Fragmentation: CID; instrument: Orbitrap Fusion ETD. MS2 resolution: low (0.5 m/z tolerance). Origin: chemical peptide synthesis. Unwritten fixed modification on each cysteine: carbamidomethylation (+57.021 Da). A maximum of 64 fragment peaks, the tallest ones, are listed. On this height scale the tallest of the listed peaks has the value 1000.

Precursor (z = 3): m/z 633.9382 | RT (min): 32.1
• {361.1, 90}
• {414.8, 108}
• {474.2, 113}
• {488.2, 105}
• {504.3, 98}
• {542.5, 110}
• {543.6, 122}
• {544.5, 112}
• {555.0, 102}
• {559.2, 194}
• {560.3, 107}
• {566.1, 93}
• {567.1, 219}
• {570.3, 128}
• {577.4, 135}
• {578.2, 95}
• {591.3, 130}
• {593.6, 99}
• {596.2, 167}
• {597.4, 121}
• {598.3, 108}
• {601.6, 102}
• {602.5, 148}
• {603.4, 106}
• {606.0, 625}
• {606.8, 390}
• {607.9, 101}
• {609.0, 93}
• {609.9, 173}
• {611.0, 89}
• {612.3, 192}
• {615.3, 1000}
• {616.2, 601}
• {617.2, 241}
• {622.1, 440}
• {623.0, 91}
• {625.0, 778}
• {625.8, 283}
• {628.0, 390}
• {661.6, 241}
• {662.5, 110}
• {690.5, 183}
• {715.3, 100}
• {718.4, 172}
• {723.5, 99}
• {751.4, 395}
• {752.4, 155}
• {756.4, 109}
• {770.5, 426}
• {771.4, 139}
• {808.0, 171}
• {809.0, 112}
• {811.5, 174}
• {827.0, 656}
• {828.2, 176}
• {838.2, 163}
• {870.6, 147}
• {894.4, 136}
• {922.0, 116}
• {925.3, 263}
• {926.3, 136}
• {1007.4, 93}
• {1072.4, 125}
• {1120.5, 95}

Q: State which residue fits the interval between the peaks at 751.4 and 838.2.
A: The step is 86.8; serine (S) has residue mass 87.0 and matches it.

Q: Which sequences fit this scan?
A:
#1 CSICGHLFSSCSDLEK (0.99)

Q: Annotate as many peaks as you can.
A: 361.1 b3 | 414.8 b7++ | 488.2 b8++ | 504.3 y4 | 591.3 y5 | 593.6 y10++ | 628.0 prec-H2O+++ | 690.5 y12++ | 715.3 b6 | 751.4 y6 | 752.4 y6 13C | 756.4 b13++ | 770.5 y13++ | 827.0 y14++ | 838.2 y7 | 870.6 y15++ | 925.3 y8 | 926.3 y8 13C | 1072.4 y9

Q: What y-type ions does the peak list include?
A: y4, y5, y6, y7, y8, y9, y10, y12, y13, y14 and y15.

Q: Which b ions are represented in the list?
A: b3, b6, b7, b8 and b13.

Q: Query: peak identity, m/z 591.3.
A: mz=591.3; ion=y5; description=the last 5 residues (SDLEK), charge 1+